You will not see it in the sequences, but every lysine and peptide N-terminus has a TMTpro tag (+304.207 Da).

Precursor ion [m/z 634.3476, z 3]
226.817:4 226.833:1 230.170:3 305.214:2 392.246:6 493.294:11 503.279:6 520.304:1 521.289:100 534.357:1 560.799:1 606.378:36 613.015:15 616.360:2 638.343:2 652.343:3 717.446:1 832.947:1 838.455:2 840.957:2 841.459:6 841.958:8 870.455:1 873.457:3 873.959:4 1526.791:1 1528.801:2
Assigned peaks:
mz,ion
717.45,b(4)
652.34,b(9)^2+
534.36,y(2)-CH4SO
493.29,b(6)-NH3^2+
613.02,p-CH4SO^3+
305.21,intact tag
Rank 1: AVLEERADDM[+15.9949]K
Reliability: low
Precursor neutral mass: 1900.021 Da

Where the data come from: The digest was prepared with trypsin. The instrument was Orbitrap Fusion Lumos.